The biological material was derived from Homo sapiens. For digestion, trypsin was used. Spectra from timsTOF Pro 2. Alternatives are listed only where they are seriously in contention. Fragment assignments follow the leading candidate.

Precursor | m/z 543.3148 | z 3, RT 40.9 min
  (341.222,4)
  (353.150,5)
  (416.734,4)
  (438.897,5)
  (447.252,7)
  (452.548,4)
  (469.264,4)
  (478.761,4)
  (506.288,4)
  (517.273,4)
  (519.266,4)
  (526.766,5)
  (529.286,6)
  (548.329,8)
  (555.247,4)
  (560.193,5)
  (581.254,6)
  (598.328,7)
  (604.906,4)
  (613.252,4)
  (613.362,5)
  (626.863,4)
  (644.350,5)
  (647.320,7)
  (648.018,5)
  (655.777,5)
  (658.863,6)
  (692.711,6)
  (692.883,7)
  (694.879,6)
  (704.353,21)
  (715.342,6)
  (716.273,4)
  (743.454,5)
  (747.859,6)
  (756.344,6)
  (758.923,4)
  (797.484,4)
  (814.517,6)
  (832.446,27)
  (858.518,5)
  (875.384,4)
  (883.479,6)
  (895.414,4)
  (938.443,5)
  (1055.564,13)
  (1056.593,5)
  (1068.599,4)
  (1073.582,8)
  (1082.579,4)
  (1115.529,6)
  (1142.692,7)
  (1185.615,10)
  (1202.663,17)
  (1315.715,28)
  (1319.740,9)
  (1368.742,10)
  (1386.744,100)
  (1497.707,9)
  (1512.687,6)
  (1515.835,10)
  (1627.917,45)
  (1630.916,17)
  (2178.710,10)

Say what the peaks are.
447.252 is y5, 626.863 is b11(2+), 704.353 is y7, 832.446 is y8, 1055.564 is y10-H2O, 1073.582 is y10, 1185.615 is y11-NH3, 1315.715 is y12, 1368.742 is y13-H2O, 1386.744 is y13, 1627.917 is prec

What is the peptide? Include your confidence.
{"LKAIEQLKEQAATGK": 0.99}

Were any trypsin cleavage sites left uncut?
Cleavage was missed after K2 and K8, for a total of 2.

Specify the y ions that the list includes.
y5, y7, y8, y10, y12 and y13.

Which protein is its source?
Eukaryotic translation initiation factor 2A (EIF2A, Q9BY44), residues 544 to 558.